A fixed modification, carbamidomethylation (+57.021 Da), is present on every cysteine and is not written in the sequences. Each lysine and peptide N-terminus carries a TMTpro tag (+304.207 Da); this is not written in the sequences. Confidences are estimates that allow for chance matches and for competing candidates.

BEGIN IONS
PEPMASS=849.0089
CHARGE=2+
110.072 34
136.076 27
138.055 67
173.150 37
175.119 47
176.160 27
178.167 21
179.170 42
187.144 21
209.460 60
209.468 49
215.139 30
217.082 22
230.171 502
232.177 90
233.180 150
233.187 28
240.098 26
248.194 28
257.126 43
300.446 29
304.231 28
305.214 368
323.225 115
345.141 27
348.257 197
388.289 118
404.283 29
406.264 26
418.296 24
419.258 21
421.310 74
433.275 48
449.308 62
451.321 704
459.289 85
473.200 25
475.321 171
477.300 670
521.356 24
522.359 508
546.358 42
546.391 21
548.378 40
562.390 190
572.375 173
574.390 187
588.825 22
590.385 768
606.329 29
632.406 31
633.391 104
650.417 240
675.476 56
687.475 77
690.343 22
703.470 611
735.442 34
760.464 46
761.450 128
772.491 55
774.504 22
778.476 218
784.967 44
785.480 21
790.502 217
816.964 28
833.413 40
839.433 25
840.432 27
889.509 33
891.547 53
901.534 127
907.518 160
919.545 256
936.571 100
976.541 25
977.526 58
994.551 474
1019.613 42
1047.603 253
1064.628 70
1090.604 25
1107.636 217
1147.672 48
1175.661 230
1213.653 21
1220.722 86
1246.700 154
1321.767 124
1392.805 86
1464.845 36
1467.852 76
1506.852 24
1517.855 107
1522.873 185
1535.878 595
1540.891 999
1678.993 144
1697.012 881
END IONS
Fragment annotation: y1 +K at 451.321; y2 +A at 522.359; y3 +Q at 650.417; y4 +Q at 778.476; y5 +E at 907.518; y6 +S at 994.551; y7 +I at 1107.636; y8 +I at 1220.722; y9 +T at 1321.767; b2 +AT at 477.300; b3 +I at 590.385; b4 +I at 703.470; b5 +S at 790.502; b6 +E at 919.545; b7 +Q at 1047.603; b8 +Q at 1175.661; b9 +A at 1246.700; y3-H2O at 632.406; y3-NH3 at 633.391; y4-H2O at 760.464; y4-NH3 at 761.450; y5-H2O at 889.509; y6-H2O at 976.541; y6-NH3 at 977.526; y7-NH3 at 1090.604; b2-H2O at 459.289; b3-H2O at 572.375; b5-H2O at 772.491; b6-H2O at 901.534; a1 at 348.257; a2 at 449.308; a3 at 562.390; a4 at 675.476; a6 at 891.547; a7 at 1019.613; a8 at 1147.672; prec at 1697.012; int(TI-CO) at 187.144; int(TI) at 215.139; int(SE) at 217.082; int(QQ) at 257.126; int(SEQ) at 345.141; int(SEQQ) at 473.200; cleaved tag at 305.214
Match: ATIISEQQAK, 99%
Elemental formula: C62[13C]14H131N15[15N]4O23
Calculated mass: 1696.0016 Da
Mass error: +1.0 ppm
Bond coverage: 9 of 9
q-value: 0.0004
Precursor neutral mass: 1696.003 Da
Residues whose order the peaks leave open: none

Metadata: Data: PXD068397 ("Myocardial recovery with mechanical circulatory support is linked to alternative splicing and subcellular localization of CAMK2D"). The sample was taken from Homo sapiens. Protease: trypsin. For these measurements the instrument was Q Exactive HF-X. Where isotope peaks gave a fragment's charge, it was converted to its singly charged m/z.